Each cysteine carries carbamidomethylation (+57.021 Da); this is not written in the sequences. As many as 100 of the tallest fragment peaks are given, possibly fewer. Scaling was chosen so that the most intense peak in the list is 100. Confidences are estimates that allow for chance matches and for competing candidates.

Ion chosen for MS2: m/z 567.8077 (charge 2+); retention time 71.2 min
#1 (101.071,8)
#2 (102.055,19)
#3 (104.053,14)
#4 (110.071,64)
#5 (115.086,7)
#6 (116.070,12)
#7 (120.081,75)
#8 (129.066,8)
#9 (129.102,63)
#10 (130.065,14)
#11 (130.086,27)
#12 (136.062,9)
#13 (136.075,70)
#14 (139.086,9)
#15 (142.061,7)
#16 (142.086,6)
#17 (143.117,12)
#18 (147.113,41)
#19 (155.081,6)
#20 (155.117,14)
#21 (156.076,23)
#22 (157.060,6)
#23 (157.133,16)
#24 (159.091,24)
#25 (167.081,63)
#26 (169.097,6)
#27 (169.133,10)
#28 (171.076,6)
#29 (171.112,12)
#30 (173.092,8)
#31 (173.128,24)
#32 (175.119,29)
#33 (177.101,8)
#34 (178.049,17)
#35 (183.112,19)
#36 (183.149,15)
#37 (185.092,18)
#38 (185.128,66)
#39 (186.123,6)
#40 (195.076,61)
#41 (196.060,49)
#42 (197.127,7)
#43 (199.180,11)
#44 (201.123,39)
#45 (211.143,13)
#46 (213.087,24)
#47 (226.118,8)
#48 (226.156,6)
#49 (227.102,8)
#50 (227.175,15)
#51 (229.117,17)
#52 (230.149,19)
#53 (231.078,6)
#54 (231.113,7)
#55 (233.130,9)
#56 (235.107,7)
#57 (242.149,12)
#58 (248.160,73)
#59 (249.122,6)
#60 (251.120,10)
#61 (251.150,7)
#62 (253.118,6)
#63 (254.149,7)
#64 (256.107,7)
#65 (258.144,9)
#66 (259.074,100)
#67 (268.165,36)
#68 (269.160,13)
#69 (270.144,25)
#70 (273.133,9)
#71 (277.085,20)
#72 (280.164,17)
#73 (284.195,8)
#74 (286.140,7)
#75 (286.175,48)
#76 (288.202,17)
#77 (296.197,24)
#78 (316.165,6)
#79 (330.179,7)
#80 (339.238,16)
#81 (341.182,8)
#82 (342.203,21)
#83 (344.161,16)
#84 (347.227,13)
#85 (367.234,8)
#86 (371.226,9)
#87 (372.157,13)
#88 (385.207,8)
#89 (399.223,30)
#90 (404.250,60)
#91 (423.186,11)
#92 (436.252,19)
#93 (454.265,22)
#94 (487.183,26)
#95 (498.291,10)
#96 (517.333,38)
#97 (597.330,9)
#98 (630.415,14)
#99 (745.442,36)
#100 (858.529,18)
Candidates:
1. EM(ox)IDIIGVTK (99%)
Modified residues: oxidation on M2
Molecular formula: C49H87N11O17S
Error: +0.6 ppm
Order taken from the database: E1-M2
Matched peaks: 102.055 a1, 104.053 M immonium, 129.102 y1-H2O, 130.086 y1-NH3, 147.113 y1, 213.087 b2-CH4SO, 230.149 y2-H2O, 248.160 y2, 258.144 internal-GVT, 259.074 b2-H2O, 277.085 b2, 284.195 internal-IIG, 342.203 internal-IDI, 347.227 y3, 371.226 internal-IGVT, 372.157 b3-H2O, 399.223 internal-DIIG, 404.250 y4, 487.183 b4-H2O, 517.333 y5, 630.415 y6, 745.442 y7, 858.529 y8

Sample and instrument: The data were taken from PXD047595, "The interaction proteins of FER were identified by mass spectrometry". The specimen is from Arabidopsis thaliana. Protein cleavage by trypsin. Instrument used: Q Exactive Plus. Fragmentation used: HCD.